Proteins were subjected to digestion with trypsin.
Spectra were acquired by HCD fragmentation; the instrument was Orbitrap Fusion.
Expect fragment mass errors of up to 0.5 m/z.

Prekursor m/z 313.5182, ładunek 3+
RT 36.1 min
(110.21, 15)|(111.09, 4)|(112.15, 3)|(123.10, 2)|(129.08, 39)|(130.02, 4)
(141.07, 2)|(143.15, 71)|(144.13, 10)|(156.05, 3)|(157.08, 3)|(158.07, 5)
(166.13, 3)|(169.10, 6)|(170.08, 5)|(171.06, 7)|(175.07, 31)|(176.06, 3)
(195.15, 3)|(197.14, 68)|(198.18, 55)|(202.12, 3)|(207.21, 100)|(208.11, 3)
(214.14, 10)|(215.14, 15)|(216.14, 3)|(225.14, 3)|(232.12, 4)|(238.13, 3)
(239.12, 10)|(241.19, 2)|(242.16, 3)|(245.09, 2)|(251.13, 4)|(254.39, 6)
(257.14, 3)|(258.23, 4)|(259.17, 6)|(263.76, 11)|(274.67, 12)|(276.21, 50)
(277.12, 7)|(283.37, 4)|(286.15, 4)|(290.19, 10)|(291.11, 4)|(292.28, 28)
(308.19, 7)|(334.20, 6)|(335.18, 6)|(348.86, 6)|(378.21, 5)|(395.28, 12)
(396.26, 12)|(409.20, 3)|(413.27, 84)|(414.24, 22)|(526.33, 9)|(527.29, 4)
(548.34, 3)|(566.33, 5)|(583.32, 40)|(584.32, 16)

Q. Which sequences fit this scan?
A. EILGIHTR, 0.99

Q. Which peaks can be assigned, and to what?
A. b4++ (207.21), y3 or b4 (413.27), y2 (276.21), y5 (583.32), y1 (175.07), y5++ (292.28), y5 M+1 (584.32), a2 (215.14), imm H (110.21), y3-H2O or b4-H2O (395.28), y4++ or b5++ (263.76), y4 or b5 (526.33), y2-NH3 (259.17), b2-H2O (225.14)

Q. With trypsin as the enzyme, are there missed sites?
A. None were missed.

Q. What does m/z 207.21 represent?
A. The peak at m/z 207.21 is the ion b4++, which here means the first 4 residues (EILG), charge 2+.

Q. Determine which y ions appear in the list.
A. y1, y2 and y5.